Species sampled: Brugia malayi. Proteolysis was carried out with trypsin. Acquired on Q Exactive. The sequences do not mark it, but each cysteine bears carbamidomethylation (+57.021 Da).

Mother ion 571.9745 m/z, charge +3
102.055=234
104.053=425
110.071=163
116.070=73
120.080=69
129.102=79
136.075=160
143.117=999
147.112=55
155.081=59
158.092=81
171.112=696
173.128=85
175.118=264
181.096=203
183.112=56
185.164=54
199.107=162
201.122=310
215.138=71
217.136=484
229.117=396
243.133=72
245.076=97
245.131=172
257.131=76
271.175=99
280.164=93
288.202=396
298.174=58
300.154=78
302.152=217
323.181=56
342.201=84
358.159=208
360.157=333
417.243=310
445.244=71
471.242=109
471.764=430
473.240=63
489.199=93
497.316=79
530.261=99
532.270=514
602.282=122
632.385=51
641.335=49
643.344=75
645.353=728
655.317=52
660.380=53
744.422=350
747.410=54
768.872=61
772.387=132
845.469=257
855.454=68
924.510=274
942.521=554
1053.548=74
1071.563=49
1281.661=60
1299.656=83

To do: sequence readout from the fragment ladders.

Precursor m/z 571.9745 at 3+ works out to 1712.902 Da neutral mass.

y series, read from the C-terminus, beginning at water plus a proton (19.018):
y1 175.118: +156.100 = R
y2 288.202: +113.084 = L/I
y3 417.243: +129.041 = E
y4 532.270: +115.027 = D
y5 645.353: +113.083 = L/I
y6 744.422: +99.069 = V
y7 845.469: +101.047 = T
y8 942.521: +97.052 = P
y9 1071.563: +129.042 = E
Subtracting the last y ion from MH+: 642.35 = an open gap

b-ion series, N-terminus onward, starting at 1.007 (a proton):
b2 171.112: +170.105 = possibly A + V, or G + L/I
b3 302.152: +131.040 = M
b5 530.261: +228.109 = possibly D + L/I, or E + V, or M + P
b6 643.344: +113.083 = L/I
b7 772.387: +129.043 = E

That gives <170.105>M<228.109>LEPTVLDELR; these steps do not settle the rest. Read L as L or I.

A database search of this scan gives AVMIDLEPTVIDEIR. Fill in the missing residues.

The gap of 170.105 is AV, calculated 170.106.
The gap of 228.109 is ID, calculated 228.111.
Whole peptide: calculated 1712.902 Da, measured 1712.902.

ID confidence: 0.99
Fragment matches: 175.118 y1, 288.202 y2, 417.243 y3, 532.270 y4, 645.353 y5, 323.181 y5^2, 744.422 y6, 845.469 y7, 942.521 y8, 471.764 y8^2, 1071.563 y9, 171.112 b2, 302.152 b3, 530.261 b5, 643.344 b6, 772.387 b7, 158.092 y1-NH3, 271.175 y2-NH3, 924.510 y8-H2O, 1053.548 y9-H2O, 1281.661 y11-H2O, 641.335 y11-H2O^2, 143.117 a2, 173.128 int. TV-CO, 181.096 int. PT-H2O, 183.112 int. TV-H2O, 199.107 int. PT, 201.122 int. TV, 215.138 int. LE-CO, 217.136 int. MI-CO, 229.117 int. ID, 243.133 int. LE, 245.076 int. DE, 245.131 int. MI, 280.164 int. PTV-H2O, 298.174 int. PTV, 342.201 int. IDL, 358.159 int. DLE, 360.157 int. MID, 471.242 int. IDLE, 473.240 int. MIDL, 102.055 imm E, 104.053 imm M